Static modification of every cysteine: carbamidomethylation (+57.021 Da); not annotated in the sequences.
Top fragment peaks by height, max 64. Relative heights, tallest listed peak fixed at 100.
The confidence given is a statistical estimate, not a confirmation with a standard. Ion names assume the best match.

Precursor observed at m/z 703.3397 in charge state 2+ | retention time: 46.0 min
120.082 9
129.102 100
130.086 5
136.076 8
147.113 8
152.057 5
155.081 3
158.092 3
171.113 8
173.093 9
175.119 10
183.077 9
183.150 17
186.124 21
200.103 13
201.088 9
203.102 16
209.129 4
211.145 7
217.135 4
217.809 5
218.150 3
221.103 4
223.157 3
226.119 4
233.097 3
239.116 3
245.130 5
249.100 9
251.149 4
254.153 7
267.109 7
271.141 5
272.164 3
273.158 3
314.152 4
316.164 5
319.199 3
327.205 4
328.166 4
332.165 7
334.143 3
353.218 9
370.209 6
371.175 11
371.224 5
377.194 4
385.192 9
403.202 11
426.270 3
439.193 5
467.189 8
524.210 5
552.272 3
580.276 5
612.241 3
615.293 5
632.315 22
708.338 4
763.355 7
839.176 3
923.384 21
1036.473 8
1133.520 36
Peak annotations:
y1 +R 175.119
y5 632.315
y6 +M 763.355
y7 +C 923.384
y8 +I 1036.473
y9 +P 1133.520
b3 +SGK 273.158
b4 +P 370.209
y1-17 158.092
y5-17 615.293
int. PIC 371.175
Match: SGKPICMPSSWR
ID confidence: firm, 99%
PTMs: only the fixed ones | Chemical formula: C60H96N18O17S2 | Calculated monoisotopic mass: 1404.6642 Da | Precursor error: +0.4 ppm | Bond coverage: 6 of 11 | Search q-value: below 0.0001

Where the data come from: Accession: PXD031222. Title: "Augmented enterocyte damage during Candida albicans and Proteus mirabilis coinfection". Species in the dataset: Candida albicans and Proteus mirabilis HI4320. Conditions of this sample: strain: HI4320; medium: KBM cell culture medium; treatment: none (unconditioned medium); time: 5 h. The protease here was trypsin. Instrument | Q Exactive HF.